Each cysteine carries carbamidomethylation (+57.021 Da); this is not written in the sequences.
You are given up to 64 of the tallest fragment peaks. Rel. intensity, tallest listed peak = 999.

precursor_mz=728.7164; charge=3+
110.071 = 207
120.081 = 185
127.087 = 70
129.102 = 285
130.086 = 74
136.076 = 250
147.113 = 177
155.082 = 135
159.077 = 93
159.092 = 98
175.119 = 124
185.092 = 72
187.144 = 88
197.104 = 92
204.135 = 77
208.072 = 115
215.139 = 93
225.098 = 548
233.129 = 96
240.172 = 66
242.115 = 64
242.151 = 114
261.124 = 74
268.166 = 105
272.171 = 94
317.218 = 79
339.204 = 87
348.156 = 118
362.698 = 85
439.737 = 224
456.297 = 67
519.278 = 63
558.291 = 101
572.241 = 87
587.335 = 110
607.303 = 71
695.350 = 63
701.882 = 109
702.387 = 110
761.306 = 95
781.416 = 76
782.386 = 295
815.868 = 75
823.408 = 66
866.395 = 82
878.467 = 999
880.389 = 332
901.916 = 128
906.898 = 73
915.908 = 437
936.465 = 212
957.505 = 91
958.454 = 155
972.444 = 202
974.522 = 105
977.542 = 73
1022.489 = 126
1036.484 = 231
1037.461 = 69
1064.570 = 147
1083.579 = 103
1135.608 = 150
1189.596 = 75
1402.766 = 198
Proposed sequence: SHPYSPLPGLASVPGHMALPR (99%)
PTMs: none
Chemical formula: C99H154N28O26S
Monoisotopic mass: 2183.1310 Da
Precursor neutral mass: 2183.127 Da
Interpreted peaks: 110.071 imm H, 127.087 int. PG-CO, 136.076 imm Y, 155.082 int. PG, 159.077 int. AS, 175.119 y1, 185.092 int. SP, 197.104 a2, 225.098 b2, 233.129 int. PY-CO, 242.151 int. GLA, 261.124 int. PY, 268.166 int. LPG, 272.171 y2, 339.204 int. PGLA, 348.156 int. PYS, 362.698 y6^2, 439.737 y8^2, 456.297 y4, 558.291 int. PYSPL, 572.241 b5, 587.335 y5, 607.303 int. PGHMAL, 701.882 y14^2, 702.387 y14^2+i, 781.416 y7, 782.386 b7, 878.467 y8, 936.465 b9, 977.542 y9, 1064.570 y10, 1135.608 y11, 1189.596 b12-H2O, 1402.766 y14

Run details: Sample organism: Mus musculus. The enzyme used for digestion was trypsin. Run on Orbitrap Exploris 480, fragmented with HCD.